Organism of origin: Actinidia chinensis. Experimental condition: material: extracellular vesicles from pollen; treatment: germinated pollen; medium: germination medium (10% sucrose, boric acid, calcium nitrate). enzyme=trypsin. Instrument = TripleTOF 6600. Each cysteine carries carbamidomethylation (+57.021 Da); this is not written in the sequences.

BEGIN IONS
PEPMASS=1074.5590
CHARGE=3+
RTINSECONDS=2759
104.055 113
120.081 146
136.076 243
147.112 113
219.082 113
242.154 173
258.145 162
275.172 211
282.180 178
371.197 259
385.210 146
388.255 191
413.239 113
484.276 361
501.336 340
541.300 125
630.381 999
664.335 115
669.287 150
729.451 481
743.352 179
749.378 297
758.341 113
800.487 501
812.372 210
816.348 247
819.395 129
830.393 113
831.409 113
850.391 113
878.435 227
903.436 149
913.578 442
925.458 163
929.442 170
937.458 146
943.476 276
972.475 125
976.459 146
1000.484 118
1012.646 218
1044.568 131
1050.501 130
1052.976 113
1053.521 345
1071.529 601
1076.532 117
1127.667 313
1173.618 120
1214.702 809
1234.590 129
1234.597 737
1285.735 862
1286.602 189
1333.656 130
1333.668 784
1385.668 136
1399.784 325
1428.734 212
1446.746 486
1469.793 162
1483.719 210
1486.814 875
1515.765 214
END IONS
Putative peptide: VAAELGSDSLGAYVISMASNASDVLAVELLQK
Chance of being right: 0.99
Calculated mass: 3220.6537 Da
Cleavages seen: 26 of 31
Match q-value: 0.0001
From protein: phosphoenolpyruvate carboxylase (CEY00_Acc28561, A0A2R6PH86)
Order not shown by the fragments: V1-A3, S7-D8, S16-A18
Identified fragments:
147.112: y1
275.172: y2
388.255: y3
501.336: y4
630.381: y5
729.451: y6
800.487: y7
913.578: y8
1012.646: y9
1127.667: y10
1214.702: y11
1285.735: y12
1399.784: y13
1486.814: y14
242.154: b3
371.197: b4
484.276: b5
541.300: b6
743.352: b8
830.393: b9
943.476: b10
1000.484: b11
1071.529: b12
1234.597: b13
1333.668: b14
1446.746: b15
258.145: y2-NH3
1469.793: y14-NH3
812.372: b9-H2O
925.458: b10-H2O
1053.521: b12-H2O
1428.734: b15-H2O
1515.765: b16-H2O
219.082: int. SM
385.210: int. AAEL
413.239: int. LAVE
104.055: imm M
136.076: imm Y